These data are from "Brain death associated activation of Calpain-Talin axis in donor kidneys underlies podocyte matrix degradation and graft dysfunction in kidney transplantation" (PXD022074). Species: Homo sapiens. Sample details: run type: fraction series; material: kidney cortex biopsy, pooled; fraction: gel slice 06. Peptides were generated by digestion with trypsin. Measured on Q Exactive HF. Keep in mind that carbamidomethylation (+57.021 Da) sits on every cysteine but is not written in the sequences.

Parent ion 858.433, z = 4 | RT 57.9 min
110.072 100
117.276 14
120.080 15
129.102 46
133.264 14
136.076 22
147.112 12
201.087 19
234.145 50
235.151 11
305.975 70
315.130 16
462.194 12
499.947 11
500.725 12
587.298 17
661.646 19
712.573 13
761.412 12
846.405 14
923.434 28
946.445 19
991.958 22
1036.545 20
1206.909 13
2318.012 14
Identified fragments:
| m/z | ion |
|---|---|
| 110.072 | imm. H |
| 234.145 | y2 |
| 129.102 | y1-H2O |
| 923.434 | y17(2+) |
| 991.958 | y18(2+) |
| 136.076 | imm. Y |
| 1036.545 | y9 |
| 661.646 | y18(3+) |
| 946.445 | b8 |
| 201.087 | b2 |
| 587.298 | y10(2+) |
| 315.130 | b3 |
| 120.080 | imm. F |
| 761.412 | y7 |
| 462.194 | b4 |
| 147.112 | y1 |
Assignment: AENFKQVEYLLIHGTADDNVHFQQSAQISK - 90%
Matched intensity: 70% | Bonds covered: 11 of 29 | Precursor neutral mass: 3429.703 Da | Order not fixed by the main ion series: A1-E2, K5-E8, Y9-I12, G14-V20, F22-Q23, Q24-I28